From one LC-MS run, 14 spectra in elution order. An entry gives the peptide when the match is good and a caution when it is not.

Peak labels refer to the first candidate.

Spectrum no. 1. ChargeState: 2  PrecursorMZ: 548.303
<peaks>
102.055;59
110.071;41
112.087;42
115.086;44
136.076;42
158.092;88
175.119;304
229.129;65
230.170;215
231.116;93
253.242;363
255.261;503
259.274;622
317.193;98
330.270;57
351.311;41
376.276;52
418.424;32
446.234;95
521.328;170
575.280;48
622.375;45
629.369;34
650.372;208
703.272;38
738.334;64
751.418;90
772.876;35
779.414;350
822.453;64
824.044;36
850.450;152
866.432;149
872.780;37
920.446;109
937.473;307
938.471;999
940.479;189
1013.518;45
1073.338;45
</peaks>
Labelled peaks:
mz,ion
175.119,y1
317.193,y3
446.234,y4
575.280,y5
738.334,y6
521.328,b2
650.372,b3
779.414,b4
850.450,b5
158.092,y1-17
229.129,y2-17
330.270,a1
622.375,a3
751.418,a4
822.453,a5
102.055,immonium E
112.087,immonium R-17
136.076,immonium Y
230.170,intact tag
Peptide: K(tmt)YEEAAR
Certainty: probable

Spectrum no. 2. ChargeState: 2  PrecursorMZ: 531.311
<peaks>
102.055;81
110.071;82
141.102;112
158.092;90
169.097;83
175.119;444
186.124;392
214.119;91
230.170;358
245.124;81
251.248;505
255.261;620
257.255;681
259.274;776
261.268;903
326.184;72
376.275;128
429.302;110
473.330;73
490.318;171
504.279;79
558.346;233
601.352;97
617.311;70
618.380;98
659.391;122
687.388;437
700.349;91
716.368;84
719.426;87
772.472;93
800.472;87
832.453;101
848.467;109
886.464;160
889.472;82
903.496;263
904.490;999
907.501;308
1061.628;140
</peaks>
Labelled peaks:
mz,ion
175.119,y1
504.279,y4
558.346,b3
687.388,b4
800.472,b5
158.092,y1-17
245.124,y2-17
429.302,a2
659.391,a4
772.472,a5
102.055,immonium E
230.170,intact tag
Peptide: (tmt)-VQTELSR
Certainty: possible

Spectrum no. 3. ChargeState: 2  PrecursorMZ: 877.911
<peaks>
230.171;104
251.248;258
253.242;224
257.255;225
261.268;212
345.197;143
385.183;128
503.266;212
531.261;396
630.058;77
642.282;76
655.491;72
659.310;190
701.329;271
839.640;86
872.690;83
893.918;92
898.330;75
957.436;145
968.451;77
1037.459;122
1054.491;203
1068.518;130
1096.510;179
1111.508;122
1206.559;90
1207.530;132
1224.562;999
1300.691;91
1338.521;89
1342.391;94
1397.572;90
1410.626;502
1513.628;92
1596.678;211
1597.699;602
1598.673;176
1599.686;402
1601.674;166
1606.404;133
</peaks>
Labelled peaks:
mz,ion
659.310,y7
957.436,y10
1054.491,y11
1111.508,y12
1224.562,y13
1410.626,y15
345.197,b1
531.261,b3
701.329,b5
968.451,b8
1096.510,b9
385.183,y4-17
642.282,y7-17
1037.459,y11-17
1206.559,y13-18
1207.530,y13-17
503.266,a3
1068.518,a9
230.171,intact tag
Peptide: (tmt)-DGEP(ox)GPP(ox)GQP(ox)GSP(ox)GGR
Certainty: possible

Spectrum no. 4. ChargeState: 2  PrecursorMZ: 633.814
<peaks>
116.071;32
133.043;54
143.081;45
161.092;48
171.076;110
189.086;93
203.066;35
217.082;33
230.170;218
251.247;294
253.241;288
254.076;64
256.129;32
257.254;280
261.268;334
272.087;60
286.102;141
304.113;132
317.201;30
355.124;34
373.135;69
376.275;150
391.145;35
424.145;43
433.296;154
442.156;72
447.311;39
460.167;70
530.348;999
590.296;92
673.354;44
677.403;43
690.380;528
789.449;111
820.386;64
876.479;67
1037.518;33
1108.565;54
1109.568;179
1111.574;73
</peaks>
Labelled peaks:
mz,ion
376.275,y1
433.296,y2
530.348,y3
690.380,y4
789.449,y5
876.479,y6
590.296,y9^2+
189.086,b2
304.113,b3
391.145,b4
673.354,y4-17
171.076,b2-18
286.102,b3-18
373.135,b4-18
460.167,b5-18
161.092,a2
203.066,internal-DS
217.082,internal-TD
133.043,immonium C(cam)
230.170,intact tag
Peptide: STDSSVC(cam)PGK(tmt)
Certainty: confident

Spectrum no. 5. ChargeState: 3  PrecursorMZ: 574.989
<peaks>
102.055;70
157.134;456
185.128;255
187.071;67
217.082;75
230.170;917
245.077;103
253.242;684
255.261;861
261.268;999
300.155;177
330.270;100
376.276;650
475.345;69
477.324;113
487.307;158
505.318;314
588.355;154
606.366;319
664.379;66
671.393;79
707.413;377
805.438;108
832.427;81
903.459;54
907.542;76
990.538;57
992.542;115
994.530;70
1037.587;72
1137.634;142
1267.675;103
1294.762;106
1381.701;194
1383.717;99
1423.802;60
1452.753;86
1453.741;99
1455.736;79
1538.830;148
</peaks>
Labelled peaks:
mz,ion
376.276,y1
505.318,y2
606.366,y3
707.413,y4
1294.762,y7
1423.802,y8
1538.830,y9
805.438,y10^2+
185.128,b2
300.155,b3
487.307,y2-18
588.355,y3-18
157.134,a2
102.055,immonium E
230.170,intact tag
Peptide: LADETEK(tmt)TTEK(tmt)
Certainty: confident

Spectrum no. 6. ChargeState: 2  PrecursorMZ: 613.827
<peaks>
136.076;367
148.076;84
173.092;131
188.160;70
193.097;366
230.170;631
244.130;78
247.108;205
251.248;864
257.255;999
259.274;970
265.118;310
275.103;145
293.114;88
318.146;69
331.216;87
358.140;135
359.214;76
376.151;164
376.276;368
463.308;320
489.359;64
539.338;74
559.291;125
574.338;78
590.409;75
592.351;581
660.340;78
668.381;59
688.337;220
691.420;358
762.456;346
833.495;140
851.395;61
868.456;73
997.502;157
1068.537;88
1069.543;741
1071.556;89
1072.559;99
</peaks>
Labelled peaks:
mz,ion
376.276,y1
463.308,y2
592.351,y3
691.420,y4
762.456,y5
833.495,y6
293.114,b2
574.338,y3-18
275.103,b2-18
376.151,b3-18
265.118,a2
244.130,internal-TAA
136.076,immonium Y
230.170,intact tag
Peptide: EYTAAVESK(tmt)
Certainty: confident

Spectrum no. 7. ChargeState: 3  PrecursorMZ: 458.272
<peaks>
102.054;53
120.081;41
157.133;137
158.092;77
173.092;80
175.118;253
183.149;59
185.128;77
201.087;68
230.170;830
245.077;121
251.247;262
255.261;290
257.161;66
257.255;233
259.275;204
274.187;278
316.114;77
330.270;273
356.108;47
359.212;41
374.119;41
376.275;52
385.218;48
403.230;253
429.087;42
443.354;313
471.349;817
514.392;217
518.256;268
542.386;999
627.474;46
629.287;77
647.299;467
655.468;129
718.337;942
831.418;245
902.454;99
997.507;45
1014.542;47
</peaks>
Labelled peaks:
mz,ion
175.118,y1
274.187,y2
403.230,y3
518.256,y4
647.299,y5
718.337,y6
831.418,y7
902.454,y8
471.349,b2
542.386,b3
655.468,b4
158.092,y1-17
257.161,y2-17
385.218,y3-18
629.287,y5-18
330.270,a1
443.354,a2
514.392,a3
627.474,a4
157.133,internal-LA-28
173.092,internal-AE-28
185.128,internal-LA
201.087,internal-AE
245.077,internal-ED
316.114,internal-AED
356.108,internal-EDE-18
374.119,internal-EDE
102.054,immonium E
230.170,intact tag
Peptide: K(tmt)LALAEDEVR
Certainty: confident

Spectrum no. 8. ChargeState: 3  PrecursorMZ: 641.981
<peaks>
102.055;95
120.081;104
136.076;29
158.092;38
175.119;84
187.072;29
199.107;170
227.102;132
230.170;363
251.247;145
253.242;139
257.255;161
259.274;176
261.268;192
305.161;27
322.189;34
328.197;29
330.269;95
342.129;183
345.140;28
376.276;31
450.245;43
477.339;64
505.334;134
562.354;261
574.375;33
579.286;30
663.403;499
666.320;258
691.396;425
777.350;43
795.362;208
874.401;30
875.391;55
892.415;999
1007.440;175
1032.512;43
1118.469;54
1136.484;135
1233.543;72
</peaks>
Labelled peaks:
mz,ion
175.119,y1
322.189,y2
450.245,y3
579.286,y4
666.320,y5
795.362,y6
892.415,y7
1007.440,y8
1136.484,y9
1233.543,y10
505.334,b2
562.354,b3
691.396,b4
1032.512,b7
158.092,y1-17
305.161,y2-17
777.350,y6-18
874.401,y7-18
875.391,y7-17
1118.469,y9-18
330.269,a1
477.339,a2
663.403,a4
187.072,internal-GE
199.107,internal-EP-28
227.102,internal-EP
342.129,internal-PED
345.140,internal-SEQ
102.055,immonium E
120.081,immonium F
230.170,intact tag
Peptide: K(tmt)FGEPEDPESEQFR
Certainty: probable
Next best: (tmt)-KFGEPEDPESEQFR, unlikely

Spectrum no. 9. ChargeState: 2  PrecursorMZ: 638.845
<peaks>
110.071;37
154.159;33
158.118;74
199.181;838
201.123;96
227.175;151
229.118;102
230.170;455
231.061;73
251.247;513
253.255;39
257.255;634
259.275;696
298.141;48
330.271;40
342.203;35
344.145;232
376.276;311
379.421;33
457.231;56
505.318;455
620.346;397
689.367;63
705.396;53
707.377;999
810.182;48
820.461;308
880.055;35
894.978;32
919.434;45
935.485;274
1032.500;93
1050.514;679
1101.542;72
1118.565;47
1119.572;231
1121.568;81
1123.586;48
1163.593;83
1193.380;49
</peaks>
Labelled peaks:
mz,ion
376.276,y1
505.318,y2
620.346,y3
707.377,y4
820.461,y5
935.485,y6
1050.514,y7
1163.593,y8
227.175,b2
342.203,b3
457.231,b4
689.367,y4-18
1032.500,y7-18
199.181,a2
201.123,internal-LS
229.118,internal-ID
231.061,internal-DD
344.145,internal-IDD
230.170,intact tag
Peptide: IIDDLSDEK(tmt)
Certainty: confident

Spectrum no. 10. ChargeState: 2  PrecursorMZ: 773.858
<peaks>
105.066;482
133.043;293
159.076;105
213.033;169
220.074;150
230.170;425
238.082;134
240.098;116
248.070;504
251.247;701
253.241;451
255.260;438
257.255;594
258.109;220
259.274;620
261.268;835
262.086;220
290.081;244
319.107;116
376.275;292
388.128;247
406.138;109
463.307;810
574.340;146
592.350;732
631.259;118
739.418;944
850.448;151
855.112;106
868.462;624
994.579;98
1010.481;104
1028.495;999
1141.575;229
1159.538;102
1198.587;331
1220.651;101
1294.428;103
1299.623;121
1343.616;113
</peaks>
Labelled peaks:
mz,ion
376.275,y1
463.307,y2
592.350,y3
739.418,y4
868.462,y5
1028.495,y6
1141.575,y7
1198.587,y8
248.070,b2
406.138,b4
574.340,y3-18
850.448,y5-18
1010.481,y6-18
388.128,b4-18
220.074,a2
159.076,internal-TG
262.086,internal-C(cam)T
290.081,internal-C(cam)E
319.107,internal-C(cam)TG
133.043,immonium C(cam)
230.170,intact tag
Peptide: SC(cam)TGLC(cam)EFESK(tmt)
Certainty: confident

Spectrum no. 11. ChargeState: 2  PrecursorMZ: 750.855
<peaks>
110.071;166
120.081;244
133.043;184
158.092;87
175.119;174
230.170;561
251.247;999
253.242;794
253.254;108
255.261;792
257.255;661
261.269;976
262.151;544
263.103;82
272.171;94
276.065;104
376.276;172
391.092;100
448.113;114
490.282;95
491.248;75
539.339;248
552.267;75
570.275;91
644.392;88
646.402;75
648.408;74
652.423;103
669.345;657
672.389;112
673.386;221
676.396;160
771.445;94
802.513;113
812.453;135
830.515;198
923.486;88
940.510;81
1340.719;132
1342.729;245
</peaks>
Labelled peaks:
mz,ion
376.276,y1
539.339,y2
652.423,y3
812.453,y4
940.510,y5
276.065,b2
391.092,b3
448.113,b4
923.486,y5-17
133.043,a1
230.170,intact tag
Peptide: C(cam)DDGIQC(cam)IYK(tmt)
Certainty: probable

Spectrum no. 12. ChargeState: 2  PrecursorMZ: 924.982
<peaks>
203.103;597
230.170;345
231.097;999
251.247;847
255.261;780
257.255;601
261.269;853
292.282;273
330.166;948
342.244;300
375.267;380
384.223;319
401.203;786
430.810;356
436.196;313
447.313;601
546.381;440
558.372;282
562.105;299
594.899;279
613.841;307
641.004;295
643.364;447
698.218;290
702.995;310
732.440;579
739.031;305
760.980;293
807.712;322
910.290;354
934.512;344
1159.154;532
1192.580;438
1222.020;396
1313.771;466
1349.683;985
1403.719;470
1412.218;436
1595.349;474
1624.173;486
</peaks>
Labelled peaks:
mz,ion
447.313,y2
546.381,y3
732.440,y5
1349.683,y11
231.097,b2
330.166,b3
401.203,b4
203.103,a2
230.170,intact tag
Peptide: TEVAVLGDTC(cam)AGEVAK(tmt)
Certainty: probable

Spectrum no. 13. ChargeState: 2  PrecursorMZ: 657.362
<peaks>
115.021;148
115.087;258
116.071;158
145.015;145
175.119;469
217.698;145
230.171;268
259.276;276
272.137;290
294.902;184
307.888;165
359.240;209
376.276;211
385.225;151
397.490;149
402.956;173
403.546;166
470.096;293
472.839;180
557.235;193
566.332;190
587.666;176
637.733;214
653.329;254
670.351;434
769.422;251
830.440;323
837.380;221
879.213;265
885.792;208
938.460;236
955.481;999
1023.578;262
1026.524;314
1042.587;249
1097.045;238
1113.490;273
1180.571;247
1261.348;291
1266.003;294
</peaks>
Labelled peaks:
mz,ion
175.119,y1
359.240,y3
830.440,y8
1042.587,y10
272.137,b2
385.225,b3
670.351,b6
769.422,b7
955.481,b9
1026.524,b10
653.329,b6-17
938.460,b9-17
Peptide: RDIVGEVADAIR
Certainty: confident

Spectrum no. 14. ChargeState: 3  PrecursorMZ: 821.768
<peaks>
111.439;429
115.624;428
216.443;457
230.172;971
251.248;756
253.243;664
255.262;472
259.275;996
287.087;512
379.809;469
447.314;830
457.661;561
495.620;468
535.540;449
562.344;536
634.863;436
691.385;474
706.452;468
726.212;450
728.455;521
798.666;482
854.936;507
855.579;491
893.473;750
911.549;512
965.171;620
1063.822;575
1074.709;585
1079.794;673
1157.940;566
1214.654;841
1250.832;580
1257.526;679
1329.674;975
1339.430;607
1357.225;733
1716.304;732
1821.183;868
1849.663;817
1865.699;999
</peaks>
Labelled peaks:
mz,ion
447.314,y2
562.344,y3
691.385,y4
893.473,y6
728.455,b4
1214.654,b8
1329.674,b9
230.172,intact tag
Peptide: QK(tmt)IEELEDDLQTTEDAK(tmt)
Certainty: probable

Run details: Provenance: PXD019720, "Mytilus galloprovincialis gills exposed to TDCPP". Derived from Mytilus galloprovincialis. The sample: run type: fraction series; material: gills; mixed conditions: control, solvent control (acetone) and TDCPP 10 µg/L at 7 and 28 days; extract: high pH reversed-phase peptide fraction; fraction: fraction 1. The digestion used trypsin. Run on LTQ Orbitrap Elite.